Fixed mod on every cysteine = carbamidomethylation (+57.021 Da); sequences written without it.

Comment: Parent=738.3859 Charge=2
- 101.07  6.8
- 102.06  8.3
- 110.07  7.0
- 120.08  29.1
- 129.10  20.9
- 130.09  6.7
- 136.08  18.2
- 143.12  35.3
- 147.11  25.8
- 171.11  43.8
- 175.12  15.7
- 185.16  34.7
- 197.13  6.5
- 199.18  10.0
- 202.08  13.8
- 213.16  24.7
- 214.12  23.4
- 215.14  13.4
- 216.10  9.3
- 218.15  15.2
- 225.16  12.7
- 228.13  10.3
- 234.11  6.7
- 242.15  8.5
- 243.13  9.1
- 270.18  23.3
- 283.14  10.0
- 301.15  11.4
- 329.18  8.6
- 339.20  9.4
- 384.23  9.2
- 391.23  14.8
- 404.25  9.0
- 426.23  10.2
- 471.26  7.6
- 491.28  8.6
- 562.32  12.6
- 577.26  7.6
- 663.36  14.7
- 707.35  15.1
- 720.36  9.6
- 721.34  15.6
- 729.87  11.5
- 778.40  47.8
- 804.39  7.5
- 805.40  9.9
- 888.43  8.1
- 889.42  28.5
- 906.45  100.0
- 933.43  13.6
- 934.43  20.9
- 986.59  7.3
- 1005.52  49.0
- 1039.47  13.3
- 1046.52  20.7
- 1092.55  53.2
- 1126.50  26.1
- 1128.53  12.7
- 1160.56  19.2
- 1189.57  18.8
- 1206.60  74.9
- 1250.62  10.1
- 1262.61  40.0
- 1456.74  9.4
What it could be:
#1 GLVNSVQDTASSVAK - firm
Modifications: none
Calculated monoisotopic mass: 1474.7627 Da
Mass error: -3.7 ppm
Share of listed intensity explained: 62%
Cleavages seen: 12 of 14
Ion assignments: 101.07: imm Q, 129.10: y1-H2O, 130.09: y1-NH3, 143.12: a2, 147.11: y1, 171.11: b2, 185.16: LV-CO internal, 202.08: NS internal, 213.16: LV internal, 214.12: VN internal, 218.15: y2, 228.13: VQ internal, 270.18: b3, 283.14: VNS-H2O internal, 301.15: VNS internal, 384.23: b4, 404.25: y4, 471.26: b5, 491.28: y5, 562.32: y6, 663.36: y7, 729.87: precursor-NH3^2, 778.40: y8, 889.42: y9-NH3, 906.45: y9, 1005.52: y10, 1092.55: y11, 1189.57: y12-NH3, 1206.60: y12

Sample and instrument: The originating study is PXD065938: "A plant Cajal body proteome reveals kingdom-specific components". The sample comes from Nicotiana benthamiana. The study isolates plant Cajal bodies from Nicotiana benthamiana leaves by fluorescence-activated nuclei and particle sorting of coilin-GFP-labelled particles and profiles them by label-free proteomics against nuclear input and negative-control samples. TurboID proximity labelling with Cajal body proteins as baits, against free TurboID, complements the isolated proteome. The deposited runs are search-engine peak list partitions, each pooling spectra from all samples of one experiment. Experimental condition: material: leaf nuclear fractions and isolated Cajal bodies; extract: fluorescence-activated sorted nuclei and particles, crosslink reversed; method: label-free, Orbitrap Exploris 480, top20 HCD; pooled peak list. Digested with trypsin. The software merged each recognised isotope cluster into one peak at charge 1.